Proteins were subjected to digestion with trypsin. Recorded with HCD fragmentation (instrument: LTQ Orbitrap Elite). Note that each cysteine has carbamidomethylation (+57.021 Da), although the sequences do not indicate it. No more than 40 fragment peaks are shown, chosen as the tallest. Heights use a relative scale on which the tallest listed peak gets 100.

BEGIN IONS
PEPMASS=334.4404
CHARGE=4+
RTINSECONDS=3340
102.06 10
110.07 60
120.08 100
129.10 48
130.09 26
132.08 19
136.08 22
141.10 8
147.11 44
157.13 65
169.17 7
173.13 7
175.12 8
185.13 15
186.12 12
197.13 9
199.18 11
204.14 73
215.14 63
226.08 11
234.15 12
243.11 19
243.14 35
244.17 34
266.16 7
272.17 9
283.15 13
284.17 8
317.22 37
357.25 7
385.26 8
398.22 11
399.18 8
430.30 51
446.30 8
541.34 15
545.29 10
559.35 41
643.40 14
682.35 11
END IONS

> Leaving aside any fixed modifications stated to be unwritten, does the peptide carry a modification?
None to report.

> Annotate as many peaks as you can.
147.11: y1
284.17: y2
398.22: y3
545.29: y4
682.35: y5
185.13: b2
129.10: y1-H2O
130.09: y1-NH3
266.16: y2-H2O
157.13: a2
399.18: internal-HFN
110.07: Imm-H
120.08: Imm-F

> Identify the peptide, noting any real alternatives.
  LAINQLHFNHK | 99%

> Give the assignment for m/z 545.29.
The signal at m/z 545.29 corresponds to y4, namely the last 4 residues (FNHK), charge 1+.

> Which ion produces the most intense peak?
Peak at m/z 120.08, assigned Imm-F: the immonium ion of phenylalanine.

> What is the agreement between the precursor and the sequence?
Against the calculated m/z of 334.4387, the error is +5.2 ppm.

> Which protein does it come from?
Mitochondrial 54S ribosomal protein YmL22 (CAALFM_C403410WA, A0A1D8PLT6), residues 174 to 184.